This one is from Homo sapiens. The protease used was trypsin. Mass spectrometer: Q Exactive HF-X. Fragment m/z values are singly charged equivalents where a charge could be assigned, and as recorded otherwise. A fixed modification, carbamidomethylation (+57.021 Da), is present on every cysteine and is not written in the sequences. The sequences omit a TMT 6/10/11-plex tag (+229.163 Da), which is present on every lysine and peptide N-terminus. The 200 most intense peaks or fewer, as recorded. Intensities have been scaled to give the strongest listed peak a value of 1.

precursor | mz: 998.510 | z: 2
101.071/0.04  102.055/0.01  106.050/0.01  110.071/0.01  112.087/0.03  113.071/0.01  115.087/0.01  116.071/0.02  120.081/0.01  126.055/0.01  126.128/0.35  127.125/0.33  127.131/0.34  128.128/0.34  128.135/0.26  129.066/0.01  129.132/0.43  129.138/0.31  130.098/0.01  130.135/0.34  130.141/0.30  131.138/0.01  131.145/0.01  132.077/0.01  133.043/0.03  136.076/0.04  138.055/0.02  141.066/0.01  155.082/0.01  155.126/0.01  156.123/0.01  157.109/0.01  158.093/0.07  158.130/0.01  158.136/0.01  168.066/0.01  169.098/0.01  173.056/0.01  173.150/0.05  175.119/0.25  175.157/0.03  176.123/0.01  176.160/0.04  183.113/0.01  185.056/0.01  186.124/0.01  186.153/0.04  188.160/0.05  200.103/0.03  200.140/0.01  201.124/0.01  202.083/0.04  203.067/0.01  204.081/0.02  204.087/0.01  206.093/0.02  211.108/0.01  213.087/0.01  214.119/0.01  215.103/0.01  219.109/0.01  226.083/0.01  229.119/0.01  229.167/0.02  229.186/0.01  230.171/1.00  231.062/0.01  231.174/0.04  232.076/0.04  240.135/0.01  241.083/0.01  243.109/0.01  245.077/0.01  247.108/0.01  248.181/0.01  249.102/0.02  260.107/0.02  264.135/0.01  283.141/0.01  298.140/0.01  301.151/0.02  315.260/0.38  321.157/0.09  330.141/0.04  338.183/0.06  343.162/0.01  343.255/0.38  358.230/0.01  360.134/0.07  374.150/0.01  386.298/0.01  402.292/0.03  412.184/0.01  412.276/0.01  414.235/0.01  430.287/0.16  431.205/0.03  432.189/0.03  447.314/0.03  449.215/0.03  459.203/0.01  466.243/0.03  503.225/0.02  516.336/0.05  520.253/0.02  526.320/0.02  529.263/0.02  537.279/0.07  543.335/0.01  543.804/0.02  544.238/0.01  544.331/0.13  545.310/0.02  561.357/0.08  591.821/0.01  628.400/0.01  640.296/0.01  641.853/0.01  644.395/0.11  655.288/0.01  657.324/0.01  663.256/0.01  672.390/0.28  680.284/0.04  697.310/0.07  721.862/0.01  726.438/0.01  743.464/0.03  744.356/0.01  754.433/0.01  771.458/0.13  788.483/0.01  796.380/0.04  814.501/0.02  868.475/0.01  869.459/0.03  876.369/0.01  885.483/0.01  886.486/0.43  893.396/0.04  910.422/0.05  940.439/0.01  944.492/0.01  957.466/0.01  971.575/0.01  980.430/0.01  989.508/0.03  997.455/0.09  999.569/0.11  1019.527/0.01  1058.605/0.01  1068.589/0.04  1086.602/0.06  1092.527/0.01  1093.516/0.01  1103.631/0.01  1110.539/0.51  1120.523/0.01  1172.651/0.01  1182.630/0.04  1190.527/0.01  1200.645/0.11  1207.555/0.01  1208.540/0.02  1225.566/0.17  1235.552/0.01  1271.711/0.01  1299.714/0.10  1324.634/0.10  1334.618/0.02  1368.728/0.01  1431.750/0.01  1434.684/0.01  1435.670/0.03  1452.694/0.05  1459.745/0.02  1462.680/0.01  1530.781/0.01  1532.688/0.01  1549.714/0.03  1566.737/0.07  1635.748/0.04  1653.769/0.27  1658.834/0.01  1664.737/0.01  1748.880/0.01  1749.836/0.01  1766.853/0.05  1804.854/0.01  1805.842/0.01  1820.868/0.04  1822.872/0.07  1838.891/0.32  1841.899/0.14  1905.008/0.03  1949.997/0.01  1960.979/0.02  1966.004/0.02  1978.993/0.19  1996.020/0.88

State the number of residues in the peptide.
Residues: 15.

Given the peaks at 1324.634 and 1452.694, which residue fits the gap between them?
For a gap of 128.060, the match is glutamine (Q), with residue mass 128.059.

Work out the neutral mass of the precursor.
1995.005 Da, calculated as (m/z − 1.00728) × 2.

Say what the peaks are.
  175.119 y1
  338.183 y2
  466.243 y3
  537.279 y4
  697.310 y5
  796.380 y6
  910.422 y7
  1110.539 y9
  1225.566 y10
  1324.634 y11
  1452.694 y12
  1566.737 y13
  1653.769 y14
  343.255 b1
  430.287 b2
  544.331 b3
  672.390 b4
  771.458 b5
  886.486 b6
  1086.602 b8
  1200.645 b9
  1299.714 b10
  1459.745 b11
  1530.781 b12
  1658.834 b13
  157.109 y1-H2O
  158.093 y1-NH3
  321.157 y2-NH3
  449.215 y3-NH3
  520.253 y4-NH3
  680.284 y5-NH3
  893.396 y7-NH3
  980.430 y8-NH3
  1092.527 y9-H2O
  1093.516 y9-NH3
  1207.555 y10-H2O
  1208.540 y10-NH3
  1434.684 y12-H2O
  1435.670 y12-NH3
  1549.714 y13-NH3
  1635.748 y14-H2O
  412.276 b2-H2O
  526.320 b3-H2O
  754.433 b5-NH3
  868.475 b6-H2O
  869.459 b6-NH3
  1068.589 b8-H2O
  1182.630 b9-H2O
  315.260 a1
  402.292 a2
  516.336 a3
  644.395 a4
  743.464 a5
  1058.605 a8
  1172.651 a9
  1271.711 a10
  1431.750 a11
  989.508 precursor-H2O++
  1996.020 precursor
  183.113 int LS-H2O
  186.124 int NV-CO
  200.103 int AQ
  201.124 int LS
  202.083 int SN
  204.081 int CA-CO
  214.119 int NV
  215.103 int VD
  229.119 int DL
  232.076 int CA
  243.109 int NQ
  260.107 int VC
  283.141 int SNV-H2O
  301.151 int SNV
  330.141 int SNQ
  343.162 int QVD
  360.134 int CAQ
  374.150 int NVC
  414.235 int LSNV
  459.203 int VCAQ
  101.071 imm(Q)
  112.087 imm(R-NH3)
  133.043 imm(C(cam))
  136.076 imm(Y)
  230.171 whole tag
  126.128 tag reporter
  127.125 tag reporter
  127.131 tag reporter
  128.128 tag reporter
  128.135 tag reporter
  129.132 tag reporter
  129.138 tag reporter
  130.135 tag reporter
  130.141 tag reporter
  131.138 tag reporter
  131.145 tag reporter
  176.123 y1 M+1
  231.174 whole tag M+1

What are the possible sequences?
ISNQVDLSNVCAQYR, probability 99%

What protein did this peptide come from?
Nuclear pore complex protein Nup155 (NUP155, O75694), residues 907 to 921.

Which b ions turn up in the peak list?
b1, b2, b3, b4, b5, b6, b8, b9, b10, b11, b12 and b13.